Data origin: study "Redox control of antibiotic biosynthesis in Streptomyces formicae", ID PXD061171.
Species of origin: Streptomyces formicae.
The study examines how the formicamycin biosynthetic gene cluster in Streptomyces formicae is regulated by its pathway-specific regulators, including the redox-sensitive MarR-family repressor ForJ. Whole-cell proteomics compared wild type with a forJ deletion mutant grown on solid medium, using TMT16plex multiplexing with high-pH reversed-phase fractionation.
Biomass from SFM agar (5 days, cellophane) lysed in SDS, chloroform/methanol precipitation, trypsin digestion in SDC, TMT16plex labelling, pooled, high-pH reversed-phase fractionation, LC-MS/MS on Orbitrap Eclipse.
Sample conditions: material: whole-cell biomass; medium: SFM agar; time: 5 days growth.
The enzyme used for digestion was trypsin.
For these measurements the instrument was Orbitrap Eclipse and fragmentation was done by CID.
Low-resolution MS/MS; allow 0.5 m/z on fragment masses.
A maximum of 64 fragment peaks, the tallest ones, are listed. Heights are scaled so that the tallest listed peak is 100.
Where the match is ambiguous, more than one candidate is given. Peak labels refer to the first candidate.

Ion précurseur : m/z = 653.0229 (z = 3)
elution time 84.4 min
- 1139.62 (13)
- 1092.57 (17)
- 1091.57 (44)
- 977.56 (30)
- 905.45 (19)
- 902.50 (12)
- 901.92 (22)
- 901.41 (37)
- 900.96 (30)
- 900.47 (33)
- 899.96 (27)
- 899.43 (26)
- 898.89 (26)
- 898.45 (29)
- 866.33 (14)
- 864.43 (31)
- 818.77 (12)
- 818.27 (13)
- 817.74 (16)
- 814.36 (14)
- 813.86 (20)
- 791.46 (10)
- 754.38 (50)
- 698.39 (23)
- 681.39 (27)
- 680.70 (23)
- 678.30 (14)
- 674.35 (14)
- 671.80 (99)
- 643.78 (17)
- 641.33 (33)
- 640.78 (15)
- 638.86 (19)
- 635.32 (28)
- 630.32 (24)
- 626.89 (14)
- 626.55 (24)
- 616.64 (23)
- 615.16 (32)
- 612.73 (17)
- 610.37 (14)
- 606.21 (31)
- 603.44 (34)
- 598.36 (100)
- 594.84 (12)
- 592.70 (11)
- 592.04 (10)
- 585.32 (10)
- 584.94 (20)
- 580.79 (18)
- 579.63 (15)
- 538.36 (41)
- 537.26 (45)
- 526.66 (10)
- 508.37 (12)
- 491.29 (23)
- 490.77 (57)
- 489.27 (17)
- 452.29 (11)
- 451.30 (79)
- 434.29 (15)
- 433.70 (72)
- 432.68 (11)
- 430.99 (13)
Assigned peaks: y1 +K(tmtpro) 451.30 | y2 +S 538.36 | y3 +C(cam) 698.39 | y5++ +PA 433.70 | y6++ +N 490.77 | b3 +(tmtpro)-MEI 678.30 | b4 +W 864.43 | b5 +I 977.56 | b5++ 489.27 | b6 +N 1091.57 | b7++ +P 594.84 | b8++ +A 630.32 | y3-NH3 681.39 | a2 537.26 | y1 isotope 452.29 | b6 isotope 1092.57
Peptide candidates:
1) (tmtpro)-MEIWINPAC(cam)SK(tmtpro) 0.99
Modified residues: a TMTpro tag on the N-terminus, carbamidomethylation on C9 and a TMTpro tag on K11; Monoisotopic mass: 1956.0458 Da; Explained intensity: 33%